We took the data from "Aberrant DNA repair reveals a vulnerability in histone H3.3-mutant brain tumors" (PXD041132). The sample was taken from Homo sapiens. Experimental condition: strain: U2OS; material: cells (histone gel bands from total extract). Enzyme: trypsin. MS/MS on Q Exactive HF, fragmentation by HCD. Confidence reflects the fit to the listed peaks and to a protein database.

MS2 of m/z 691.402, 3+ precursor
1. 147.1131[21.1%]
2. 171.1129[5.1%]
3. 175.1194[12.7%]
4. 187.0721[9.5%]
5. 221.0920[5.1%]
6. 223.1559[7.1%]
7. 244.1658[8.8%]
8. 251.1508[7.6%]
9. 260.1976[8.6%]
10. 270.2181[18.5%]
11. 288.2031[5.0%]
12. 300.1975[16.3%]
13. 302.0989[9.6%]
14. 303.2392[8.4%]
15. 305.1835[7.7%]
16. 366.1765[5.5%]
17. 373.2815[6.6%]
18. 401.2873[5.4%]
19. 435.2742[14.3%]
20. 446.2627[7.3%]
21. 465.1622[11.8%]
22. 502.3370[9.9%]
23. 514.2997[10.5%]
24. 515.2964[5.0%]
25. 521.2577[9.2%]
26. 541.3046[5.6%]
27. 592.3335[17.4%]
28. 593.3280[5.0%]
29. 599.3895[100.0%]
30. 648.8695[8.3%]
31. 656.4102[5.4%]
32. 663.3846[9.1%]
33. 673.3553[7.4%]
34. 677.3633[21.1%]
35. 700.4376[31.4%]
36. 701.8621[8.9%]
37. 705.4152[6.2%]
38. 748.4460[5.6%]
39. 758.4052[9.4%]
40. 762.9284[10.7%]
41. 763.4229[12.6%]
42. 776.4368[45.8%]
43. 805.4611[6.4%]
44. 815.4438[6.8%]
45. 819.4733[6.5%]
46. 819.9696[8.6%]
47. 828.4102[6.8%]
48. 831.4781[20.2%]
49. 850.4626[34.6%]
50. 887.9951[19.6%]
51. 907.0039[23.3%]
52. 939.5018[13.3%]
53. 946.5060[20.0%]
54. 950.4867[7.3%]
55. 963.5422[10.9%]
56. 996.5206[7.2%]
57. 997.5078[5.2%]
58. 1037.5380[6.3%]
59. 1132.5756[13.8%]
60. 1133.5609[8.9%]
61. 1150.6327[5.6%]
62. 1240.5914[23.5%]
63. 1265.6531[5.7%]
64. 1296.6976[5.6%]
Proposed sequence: K(+56.03)IHIDLPNEQARLDILK (0.85)
Modifications: propionylation on K1
Formula: C93H158N26O27
Theoretical neutral mass: 2071.1790 Da
Share of listed intensity explained: 28%
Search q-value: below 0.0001
Source protein: 26S proteasome regulatory subunit 10B (PSMC6, P62333)
Location: 298-314
Taxon: Homo sapiens
Order not shown by the fragments: K1-I2, P7-D14
Peak assignments: 147.1131 [y1], 260.1976 [y2], 373.2815 [y3], 648.8695 [y11^2], 705.4152 [y12^2], 762.9284 [y13^2], 819.4733 [y14^2], 887.9951 [y15^2], 592.3335 [y15^3], 435.2742 [b3], 663.3846 [b5], 850.4626 [b14^2], 907.0039 [b15^2], 963.5422 [b16^2], 270.2181 [a2], 366.1765 [internal HID], 819.9696 [y14^2 M+1]